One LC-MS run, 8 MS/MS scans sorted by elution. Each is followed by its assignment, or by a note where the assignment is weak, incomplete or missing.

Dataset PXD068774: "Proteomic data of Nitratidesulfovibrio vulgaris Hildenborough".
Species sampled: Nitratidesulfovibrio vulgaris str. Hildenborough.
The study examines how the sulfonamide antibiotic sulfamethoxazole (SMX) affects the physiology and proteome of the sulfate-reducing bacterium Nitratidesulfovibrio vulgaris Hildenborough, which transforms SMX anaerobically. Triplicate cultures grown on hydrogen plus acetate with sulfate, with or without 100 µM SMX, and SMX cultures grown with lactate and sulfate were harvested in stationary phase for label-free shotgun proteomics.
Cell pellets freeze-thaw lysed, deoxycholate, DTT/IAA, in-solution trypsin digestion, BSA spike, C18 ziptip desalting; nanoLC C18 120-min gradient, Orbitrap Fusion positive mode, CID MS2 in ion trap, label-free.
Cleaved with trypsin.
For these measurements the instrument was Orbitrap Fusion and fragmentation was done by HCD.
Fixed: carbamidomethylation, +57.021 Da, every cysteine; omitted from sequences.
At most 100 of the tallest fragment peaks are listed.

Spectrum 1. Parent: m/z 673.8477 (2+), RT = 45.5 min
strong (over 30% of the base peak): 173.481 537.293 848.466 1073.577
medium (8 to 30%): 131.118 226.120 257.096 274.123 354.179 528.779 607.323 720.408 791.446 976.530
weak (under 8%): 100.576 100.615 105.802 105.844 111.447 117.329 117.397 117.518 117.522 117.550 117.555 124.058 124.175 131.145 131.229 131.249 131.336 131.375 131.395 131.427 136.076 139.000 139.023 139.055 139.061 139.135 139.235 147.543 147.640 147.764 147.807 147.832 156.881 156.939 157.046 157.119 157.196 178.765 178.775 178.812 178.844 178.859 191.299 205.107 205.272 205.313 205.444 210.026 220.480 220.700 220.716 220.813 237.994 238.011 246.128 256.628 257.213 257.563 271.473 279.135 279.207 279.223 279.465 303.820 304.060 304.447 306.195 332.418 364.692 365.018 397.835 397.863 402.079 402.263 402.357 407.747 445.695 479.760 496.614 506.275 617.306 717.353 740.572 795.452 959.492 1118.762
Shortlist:
#1 ICPQGAITARPY [0.99]
Peptide ends: one end was not made by the enzyme
Annotation: 279.135 = y2, 506.275 = y4, 607.323 = y5, 720.408 = y6, 791.446 = y7, 848.466 = y8, 976.530 = y9, 1073.577 = y10, 537.293 = y10(2+), 617.306 = y11(2+), 274.123 = b2, 959.492 = y9-NH3, 479.760 = y9-H2O(2+), 528.779 = y10-NH3(2+), 246.128 = a2, 226.120 = int PQ, 354.179 = int PQGA, 136.076 = immonium Y

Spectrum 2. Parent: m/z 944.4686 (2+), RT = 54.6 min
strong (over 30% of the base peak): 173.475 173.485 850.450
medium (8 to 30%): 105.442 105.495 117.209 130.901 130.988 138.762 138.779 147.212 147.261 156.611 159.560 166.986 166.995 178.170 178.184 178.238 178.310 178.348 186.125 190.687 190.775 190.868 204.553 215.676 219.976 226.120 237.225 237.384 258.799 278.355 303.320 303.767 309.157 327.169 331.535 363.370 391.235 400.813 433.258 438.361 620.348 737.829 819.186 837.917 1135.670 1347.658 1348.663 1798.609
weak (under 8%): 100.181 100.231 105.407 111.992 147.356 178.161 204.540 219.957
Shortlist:
#1 NVPGATPTSPDPQYAPFK picked at isotope +1 [0.60]
#2 none of these [0.40]
Annotation: 391.235 = y3, 850.450 = y7, 1347.658 = y12, 186.125 = a2, 1348.663 = y12 iso1

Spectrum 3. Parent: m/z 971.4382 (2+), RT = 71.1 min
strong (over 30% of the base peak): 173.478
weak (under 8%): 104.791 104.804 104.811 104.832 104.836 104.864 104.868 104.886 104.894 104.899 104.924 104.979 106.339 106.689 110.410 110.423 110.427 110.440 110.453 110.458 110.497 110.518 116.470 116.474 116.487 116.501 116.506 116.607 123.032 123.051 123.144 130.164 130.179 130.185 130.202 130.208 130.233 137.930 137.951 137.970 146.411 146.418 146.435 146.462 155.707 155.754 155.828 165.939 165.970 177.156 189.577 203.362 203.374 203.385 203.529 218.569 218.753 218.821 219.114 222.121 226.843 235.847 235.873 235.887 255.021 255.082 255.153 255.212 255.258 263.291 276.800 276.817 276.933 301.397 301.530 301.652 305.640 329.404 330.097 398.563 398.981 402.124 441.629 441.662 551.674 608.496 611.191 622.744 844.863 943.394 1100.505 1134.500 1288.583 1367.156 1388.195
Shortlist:
#1 FAGYDVSTEYYINDAGR picked at isotope +1 [0.35]
#2 none of these [0.65]
Annotation: 1100.505 = y9, 1288.583 = y11, 219.114 = b2

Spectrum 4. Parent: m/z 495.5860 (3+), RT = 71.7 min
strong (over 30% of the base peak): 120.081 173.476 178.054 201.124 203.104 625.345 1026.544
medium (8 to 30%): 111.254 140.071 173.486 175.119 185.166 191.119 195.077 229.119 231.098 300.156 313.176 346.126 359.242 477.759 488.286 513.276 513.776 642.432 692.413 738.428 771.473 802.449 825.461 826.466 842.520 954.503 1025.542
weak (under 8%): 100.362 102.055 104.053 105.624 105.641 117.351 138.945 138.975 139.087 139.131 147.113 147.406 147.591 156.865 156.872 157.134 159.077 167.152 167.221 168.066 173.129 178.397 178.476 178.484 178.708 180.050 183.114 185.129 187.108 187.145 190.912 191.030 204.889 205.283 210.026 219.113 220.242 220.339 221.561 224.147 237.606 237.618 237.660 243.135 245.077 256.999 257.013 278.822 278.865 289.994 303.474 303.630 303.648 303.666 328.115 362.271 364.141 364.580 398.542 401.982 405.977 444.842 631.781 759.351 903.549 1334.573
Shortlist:
#1 TEDLAESLHELAR picked at isotope +1 [0.99]
Annotation: 175.119 = y1, 359.242 = y3, 488.286 = y4, 625.345 = y5, 313.176 = y5(2+), 738.428 = y6, 825.461 = y7, 954.503 = y8, 477.759 = y8(2+), 1025.542 = y9, 513.276 = y9(2+), 231.098 = b2, 346.126 = b3, 328.115 = b3-H2O, 203.104 = a2, 300.156 = int DLA, 102.055 = immonium E, 513.776 = y9(2+) iso1, 826.466 = y7 iso1, 1026.544 = y9 iso1

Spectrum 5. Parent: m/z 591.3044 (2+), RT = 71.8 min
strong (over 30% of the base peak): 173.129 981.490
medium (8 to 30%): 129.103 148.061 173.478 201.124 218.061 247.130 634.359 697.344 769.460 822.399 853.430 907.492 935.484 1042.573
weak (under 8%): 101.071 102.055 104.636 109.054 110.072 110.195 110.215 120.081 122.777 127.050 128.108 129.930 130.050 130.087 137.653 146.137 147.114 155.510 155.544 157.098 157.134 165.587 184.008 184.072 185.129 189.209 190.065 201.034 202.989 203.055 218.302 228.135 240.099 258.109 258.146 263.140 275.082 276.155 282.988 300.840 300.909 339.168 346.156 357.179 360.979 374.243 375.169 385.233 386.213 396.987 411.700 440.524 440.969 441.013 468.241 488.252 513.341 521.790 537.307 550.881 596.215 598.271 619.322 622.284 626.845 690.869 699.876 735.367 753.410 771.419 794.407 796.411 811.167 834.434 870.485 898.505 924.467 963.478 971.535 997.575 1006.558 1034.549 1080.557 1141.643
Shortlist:
#1 TVGAGVVSEIVE and a sodium ion in place of a proton (+21.982 Da), position not fixed by the fragments [0.90]
Annotation: 148.061 = y1, 247.130 = y2, 598.271 = y5, 697.344 = y6, 796.411 = y7, 853.430 = y8, 924.467 = y9, 981.490 = y10, 1080.557 = y11, 201.124 = b2, 258.146 = b3, 822.399 = b9, 935.484 = b10, 1034.549 = b11, 130.050 = y1-H2O, 963.478 = y10-H2O, 173.129 = a2, 794.407 = a9, 907.492 = a10, 1006.558 = a11, 129.103 = int VG-CO, 157.098 = int VG, 228.135 = int VGA, 102.055 = immonium E

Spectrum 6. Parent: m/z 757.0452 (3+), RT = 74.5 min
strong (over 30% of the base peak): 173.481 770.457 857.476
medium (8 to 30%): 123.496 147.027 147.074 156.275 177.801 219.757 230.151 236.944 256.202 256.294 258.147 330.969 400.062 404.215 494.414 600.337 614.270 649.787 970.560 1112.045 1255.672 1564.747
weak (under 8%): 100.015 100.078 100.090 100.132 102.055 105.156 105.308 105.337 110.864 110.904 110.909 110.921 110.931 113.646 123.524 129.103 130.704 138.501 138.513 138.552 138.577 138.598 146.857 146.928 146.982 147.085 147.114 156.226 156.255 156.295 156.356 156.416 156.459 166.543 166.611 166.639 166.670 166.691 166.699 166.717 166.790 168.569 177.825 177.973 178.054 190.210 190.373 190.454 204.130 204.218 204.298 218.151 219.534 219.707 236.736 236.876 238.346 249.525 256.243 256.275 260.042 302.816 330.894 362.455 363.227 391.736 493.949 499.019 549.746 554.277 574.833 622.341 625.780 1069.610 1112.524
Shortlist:
#1 CANN[+0.9840]KPSPVEEALVGTPVADAK picked at isotope +1 [0.40]
#2 CAN[+0.9840]NKPSPVEEALVGTPVADAK picked at isotope +1 [0.35]
#3 none of these [0.25]
Annotation, assuming the first: 147.114 = y1, 218.151 = y2, 404.215 = y4, 600.337 = y6, 857.476 = y9, 970.560 = y10, 549.746 = b10(2+), 614.270 = b11(2+), 649.787 = b12(2+), 129.103 = y1-H2O, 102.055 = immonium E

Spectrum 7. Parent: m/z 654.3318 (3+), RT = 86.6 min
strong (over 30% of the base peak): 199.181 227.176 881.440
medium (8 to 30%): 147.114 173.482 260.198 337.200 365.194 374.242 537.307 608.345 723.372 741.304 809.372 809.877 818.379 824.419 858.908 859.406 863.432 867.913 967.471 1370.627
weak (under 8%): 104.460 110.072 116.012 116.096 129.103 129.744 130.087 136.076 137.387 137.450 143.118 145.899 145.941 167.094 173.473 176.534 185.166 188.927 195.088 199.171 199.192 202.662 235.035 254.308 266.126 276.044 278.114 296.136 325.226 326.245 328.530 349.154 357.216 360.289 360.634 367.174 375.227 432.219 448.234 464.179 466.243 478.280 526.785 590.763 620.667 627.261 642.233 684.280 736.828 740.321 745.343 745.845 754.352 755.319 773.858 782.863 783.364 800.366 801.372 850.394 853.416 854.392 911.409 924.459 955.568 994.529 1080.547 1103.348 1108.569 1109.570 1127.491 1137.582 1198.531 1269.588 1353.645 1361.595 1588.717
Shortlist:
#1 LLVAGHTCN[+0.9840]LGTDAYNLK [0.98]
Annotation: 147.114 = y1, 260.198 = y2, 374.242 = y3, 537.307 = y4, 608.345 = y5, 723.372 = y6, 824.419 = y7, 881.440 = y8, 994.529 = y9, 1269.588 = y11, 1370.627 = y12, 754.352 = y13(2+), 782.863 = y14(2+), 818.379 = y15(2+), 867.913 = y16(2+), 924.459 = y17(2+), 227.176 = b2, 326.245 = b3, 967.471 = b9, 1080.547 = b10, 1137.582 = b11, 1353.645 = b13, 129.103 = y1-H2O, 130.087 = y1-NH3, 357.216 = y3-NH3, 863.432 = y8-H2O, 432.219 = y8-H2O(2+), 745.343 = y13-H2O(2+), 745.845 = y13-NH3(2+), 773.858 = y14-H2O(2+), 809.372 = y15-H2O(2+), 809.877 = y15-NH3(2+), 858.908 = y16-H2O(2+), 859.406 = y16-NH3(2+), 199.181 = a2, 167.094 = int GH-CO, 195.088 = int GH, 266.126 = int AGH, 278.114 = int YN, 296.136 = int GHT, 349.154 = int AYN, 365.194 = int VAGH, 367.174 = int AGHT, 464.179 = int DAYN, 110.072 = immonium H, 136.076 = immonium Y, 783.364 = y14(2+) iso1

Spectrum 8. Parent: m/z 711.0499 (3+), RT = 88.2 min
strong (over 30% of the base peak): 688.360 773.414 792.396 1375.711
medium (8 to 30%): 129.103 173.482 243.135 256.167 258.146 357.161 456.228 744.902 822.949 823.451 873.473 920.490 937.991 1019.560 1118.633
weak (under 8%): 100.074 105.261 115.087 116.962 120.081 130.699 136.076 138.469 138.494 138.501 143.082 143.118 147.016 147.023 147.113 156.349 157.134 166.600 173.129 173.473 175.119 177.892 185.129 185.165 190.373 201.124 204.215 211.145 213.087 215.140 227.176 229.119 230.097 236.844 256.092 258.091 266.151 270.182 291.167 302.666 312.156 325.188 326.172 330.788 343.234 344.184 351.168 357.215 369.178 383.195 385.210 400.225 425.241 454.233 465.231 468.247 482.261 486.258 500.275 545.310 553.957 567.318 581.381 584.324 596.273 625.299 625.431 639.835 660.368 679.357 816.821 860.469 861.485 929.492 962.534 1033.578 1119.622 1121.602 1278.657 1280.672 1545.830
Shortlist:
#1 AAIETVGLPCVVKPVMSSSGK picked at isotope +1 [0.99]
Annotation: 147.113 = y1, 291.167 = y3, 465.231 = y5, 596.273 = y6, 792.396 = y8, 920.490 = y9, 1019.560 = y10, 1118.633 = y11, 1278.657 = y12, 639.835 = y12(2+), 1375.711 = y13, 688.360 = y13(2+), 744.902 = y14(2+), 1545.830 = y15, 773.414 = y15(2+), 822.949 = y16(2+), 873.473 = y17(2+), 937.991 = y18(2+), 143.082 = b2, 256.167 = b3, 385.210 = b4, 486.258 = b5, 129.103 = y1-H2O, 679.357 = y13-H2O(2+), 468.247 = b5-H2O, 567.318 = b6-H2O, 115.087 = a2, 357.215 = a4, 157.134 = int AI-CO, 173.129 = int TV-CO, 185.129 = int AI, 201.124 = int TV, 211.145 = int LP, 215.140 = int IE-CO, 230.097 = int PC-CO, 243.135 = int IE, 258.091 = int PC, 258.146 = int TVG, 270.182 = int VGL, 326.172 = int IET-H2O, 344.184 = int IET, 357.161 = int PCV, 456.228 = int PCVV, 584.324 = int PCVVK, 823.451 = y16(2+) iso1